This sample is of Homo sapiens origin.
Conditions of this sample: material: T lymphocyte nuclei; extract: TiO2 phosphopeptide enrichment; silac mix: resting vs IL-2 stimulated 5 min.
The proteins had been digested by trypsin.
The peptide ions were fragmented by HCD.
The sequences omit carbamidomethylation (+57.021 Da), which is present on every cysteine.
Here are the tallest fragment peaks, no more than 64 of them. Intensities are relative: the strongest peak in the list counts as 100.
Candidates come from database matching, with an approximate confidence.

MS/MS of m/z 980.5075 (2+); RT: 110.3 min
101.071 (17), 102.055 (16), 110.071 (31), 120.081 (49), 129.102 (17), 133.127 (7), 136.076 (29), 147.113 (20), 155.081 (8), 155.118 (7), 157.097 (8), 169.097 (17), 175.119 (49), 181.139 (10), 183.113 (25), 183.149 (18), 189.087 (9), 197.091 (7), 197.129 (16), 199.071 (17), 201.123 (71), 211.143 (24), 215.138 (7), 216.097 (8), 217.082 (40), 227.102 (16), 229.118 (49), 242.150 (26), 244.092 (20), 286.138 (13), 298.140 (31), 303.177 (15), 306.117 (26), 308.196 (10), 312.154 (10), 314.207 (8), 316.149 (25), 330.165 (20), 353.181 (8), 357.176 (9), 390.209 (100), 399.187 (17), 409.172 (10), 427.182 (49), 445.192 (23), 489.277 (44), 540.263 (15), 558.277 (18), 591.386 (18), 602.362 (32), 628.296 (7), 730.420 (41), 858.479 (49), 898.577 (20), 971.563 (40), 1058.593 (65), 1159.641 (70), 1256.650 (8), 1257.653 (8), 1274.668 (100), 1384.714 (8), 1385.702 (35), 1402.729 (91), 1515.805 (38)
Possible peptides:
* N(deam)LSELQDTSLQQLVSQR (prob. 0.99)
Theoretical neutral mass: 1958.9909 Da | Precursor mass error: +4.9 ppm | Share of listed intensity explained: 74% | Backbone bonds with an ion: 15 of 16 | Protein match: Deoxynucleotidyltransferase terminal-interacting protein 2 (DNTTIP2, Q5QJE6) | Location: 322-338 | Organism: Homo sapiens | Measured neutral mass: 1959.000 Da | Order not shown by the fragments: N1-L2
Labelled peaks:
y1: 175.12
y2: 303.18
y3: 390.21
y4: 489.28
y5: 602.36
y6: 730.42
y7: 858.48
y8: 971.56
y9: 1058.59
y10: 1159.64
y11: 1274.67
y12: 1402.73
y13: 1515.81
b2: 229.12
b3: 316.15
b4: 445.19
b5: 558.28
y11-H2O: 1256.65
y11-NH3: 1257.65
y12-H2O: 1384.71
y12-NH3: 1385.70
b3-H2O: 298.14
b4-H2O: 427.18
b5-H2O: 540.26
a2: 201.12
int(TS): 189.09
int(SE-H2O): 199.07
int(SQ): 216.10
int(SE): 217.08
int(LQ): 242.15
int(QD): 244.09
int(LSE-H2O): 312.15
int(LSE): 330.17
int(LQD): 357.18
imm(Q): 101.07
imm(E): 102.06